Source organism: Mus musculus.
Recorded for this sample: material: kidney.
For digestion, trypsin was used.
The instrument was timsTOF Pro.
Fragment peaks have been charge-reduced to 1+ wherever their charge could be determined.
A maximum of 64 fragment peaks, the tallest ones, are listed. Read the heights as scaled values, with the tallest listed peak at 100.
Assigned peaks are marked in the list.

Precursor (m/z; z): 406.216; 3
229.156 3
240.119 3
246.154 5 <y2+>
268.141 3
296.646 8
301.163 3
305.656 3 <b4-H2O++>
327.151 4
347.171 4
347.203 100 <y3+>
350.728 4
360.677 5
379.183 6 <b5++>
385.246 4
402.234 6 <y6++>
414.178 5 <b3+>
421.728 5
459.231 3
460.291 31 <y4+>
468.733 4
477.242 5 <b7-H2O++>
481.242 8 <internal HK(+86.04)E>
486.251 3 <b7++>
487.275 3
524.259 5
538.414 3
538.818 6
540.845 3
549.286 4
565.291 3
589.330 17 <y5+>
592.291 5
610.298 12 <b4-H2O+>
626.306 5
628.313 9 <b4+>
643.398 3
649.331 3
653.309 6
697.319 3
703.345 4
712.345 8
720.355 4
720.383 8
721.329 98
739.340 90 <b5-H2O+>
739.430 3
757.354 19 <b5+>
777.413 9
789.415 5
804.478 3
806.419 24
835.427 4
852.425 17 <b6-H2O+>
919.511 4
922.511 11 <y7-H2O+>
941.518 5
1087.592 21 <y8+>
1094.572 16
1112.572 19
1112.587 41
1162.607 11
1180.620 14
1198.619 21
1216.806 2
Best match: EFHK(+86.04)EITAR
Match confidence: 90%
Modifications: hydroxyisobutyrylation on K4
Chemical formula: C54H85N15O17
Bonds covered: 6 of 8
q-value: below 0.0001
Species: Mus musculus
Order taken from the database: F2-H3, A8-R9